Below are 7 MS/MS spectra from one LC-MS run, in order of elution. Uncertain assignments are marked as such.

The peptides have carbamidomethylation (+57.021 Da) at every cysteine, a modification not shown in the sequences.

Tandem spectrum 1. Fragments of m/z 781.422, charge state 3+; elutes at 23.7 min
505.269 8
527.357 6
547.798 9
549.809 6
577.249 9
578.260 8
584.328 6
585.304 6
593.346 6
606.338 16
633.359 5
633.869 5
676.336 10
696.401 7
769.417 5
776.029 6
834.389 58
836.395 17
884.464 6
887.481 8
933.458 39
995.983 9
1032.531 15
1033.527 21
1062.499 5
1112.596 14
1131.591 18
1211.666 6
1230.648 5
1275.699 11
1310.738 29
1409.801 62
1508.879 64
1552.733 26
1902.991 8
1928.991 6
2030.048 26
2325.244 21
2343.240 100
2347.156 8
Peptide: ALKQEGAANKTVVVVGTVTDDAR - 90%
Formula: C99H172N30O35; Residues whose order the peaks leave open: A1-K3, Q4-A8, N9-T11, G16-V18, T19-R23
Fragment matches:
- 577.249: y5
- 834.389: y8
- 933.458: y9
- 1032.531: y10
- 1131.591: y11
- 1230.648: y12
- 2030.048: y20
- 769.417: b8
- 1112.596: b11
- 1211.666: b12
- 606.338: b12²⁺
- 1310.738: b13
- 1409.801: b14
- 1508.879: b15
- 547.798: b11-H2O²⁺
- 696.401: b14-H2O²⁺

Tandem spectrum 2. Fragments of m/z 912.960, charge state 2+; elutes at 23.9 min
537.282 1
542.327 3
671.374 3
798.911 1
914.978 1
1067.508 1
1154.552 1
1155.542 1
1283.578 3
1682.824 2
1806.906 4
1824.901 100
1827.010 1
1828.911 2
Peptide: AASAKIESSVESQFSAGR - 90%
Formula: C76H125N23O29; Residues whose order the peaks leave open: S3-I6, S9-Q13, F14-R18
Fragment matches:
- 537.282: y5
- 1067.508: y10
- 1154.552: y11
- 1283.578: y12
- 1682.824: y16
- 542.327: b6
- 671.374: b7
- 1824.901: p

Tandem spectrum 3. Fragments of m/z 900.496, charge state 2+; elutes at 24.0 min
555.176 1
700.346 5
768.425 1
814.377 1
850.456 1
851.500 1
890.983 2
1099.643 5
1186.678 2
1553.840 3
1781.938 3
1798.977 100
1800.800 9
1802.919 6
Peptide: ASKVLEQLSGQTPVQSK - 60%
Fragment matches:
- 851.500: b8-H2O

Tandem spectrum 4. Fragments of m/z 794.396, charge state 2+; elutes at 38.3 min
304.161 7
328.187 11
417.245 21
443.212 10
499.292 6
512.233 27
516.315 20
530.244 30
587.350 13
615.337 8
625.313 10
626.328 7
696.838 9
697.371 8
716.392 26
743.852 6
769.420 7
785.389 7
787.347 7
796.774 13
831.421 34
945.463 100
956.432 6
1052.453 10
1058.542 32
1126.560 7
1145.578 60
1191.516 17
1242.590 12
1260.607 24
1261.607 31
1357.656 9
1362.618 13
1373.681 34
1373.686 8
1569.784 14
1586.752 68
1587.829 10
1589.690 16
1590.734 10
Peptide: DLLQFAEQIHSMR - 40%; else EEIHGFRWVEER picked at isotope +1 - 5%
Fragment matches under the best match:
- 530.244: y4
- 945.463: b8
- 1058.542: b9
- 512.233: y4-H2O
- 625.313: y5-H2O
- 785.389: p-H2O²⁺

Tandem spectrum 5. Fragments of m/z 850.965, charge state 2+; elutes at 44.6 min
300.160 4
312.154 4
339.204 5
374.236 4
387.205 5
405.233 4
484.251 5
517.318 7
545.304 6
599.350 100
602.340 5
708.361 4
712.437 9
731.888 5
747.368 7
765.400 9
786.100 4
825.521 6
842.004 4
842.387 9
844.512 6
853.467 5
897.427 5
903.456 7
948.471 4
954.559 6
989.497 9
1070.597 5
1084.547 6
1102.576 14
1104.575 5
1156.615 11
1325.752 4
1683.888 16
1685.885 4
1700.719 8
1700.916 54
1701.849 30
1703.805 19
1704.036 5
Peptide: FGLNLSDELIPQVQK - 90%
Formula: C77H125N19O24; Residues whose order the peaks leave open: F1-L5, S6-D7, P11-Q12, V13-K15
Fragment matches:
- 374.236: y3
- 599.350: y5
- 712.437: y6
- 825.521: y7
- 954.559: y8
- 1156.615: y10
- 545.304: b5
- 747.368: b7
- 989.497: b9
- 1102.576: b10
- 1084.547: b10-H2O
- 1700.916: p
- 339.204: internal IPQ

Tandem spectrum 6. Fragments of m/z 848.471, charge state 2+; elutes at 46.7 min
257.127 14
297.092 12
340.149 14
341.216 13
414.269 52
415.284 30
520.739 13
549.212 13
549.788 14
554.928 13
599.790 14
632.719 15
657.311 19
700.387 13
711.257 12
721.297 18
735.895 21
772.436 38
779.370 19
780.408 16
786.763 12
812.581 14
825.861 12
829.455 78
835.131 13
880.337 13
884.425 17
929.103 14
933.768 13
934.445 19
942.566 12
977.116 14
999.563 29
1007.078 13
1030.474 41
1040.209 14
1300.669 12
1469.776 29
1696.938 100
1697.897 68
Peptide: ILGLGDQGIGGMGIPIGK - 90%
Formula: C75H130N20O22S; Residues whose order the peaks leave open: G3-Q7, G8-I9, G11-I14, P15-K18
Fragment matches:
- 414.269: y4
- 772.436: y8
- 829.455: y9
- 999.563: y11
- 1469.776: y16
- 341.216: internal LGLG

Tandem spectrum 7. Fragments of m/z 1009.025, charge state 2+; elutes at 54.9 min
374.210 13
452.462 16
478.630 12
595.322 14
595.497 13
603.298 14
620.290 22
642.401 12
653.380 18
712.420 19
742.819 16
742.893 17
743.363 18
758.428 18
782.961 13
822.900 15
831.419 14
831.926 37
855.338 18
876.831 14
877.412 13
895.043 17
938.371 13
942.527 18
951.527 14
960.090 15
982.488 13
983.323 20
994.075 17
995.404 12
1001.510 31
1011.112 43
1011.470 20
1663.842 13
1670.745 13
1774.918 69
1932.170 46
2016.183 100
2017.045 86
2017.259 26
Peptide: LELPSLQDFGALLEEQSK - 55%
Fragment matches:
- 620.290: y5
- 831.419: y15²⁺
- 1774.918: y16
- 653.380: b6
- 822.900: y15-NH3²⁺
- 2017.045: p

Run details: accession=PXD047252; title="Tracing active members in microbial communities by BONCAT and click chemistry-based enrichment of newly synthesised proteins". The study's record names Saccharomyces cerevisiae and Escherichia coli str. K-12 substr. W3110. Experimental condition: extract: newly synthesised protein eluate (amino acid-blocked streptavidin beads). Digestion protease: trypsin. The mass spectrometer used for acquisition was Bruker Daltonics timsTOF series.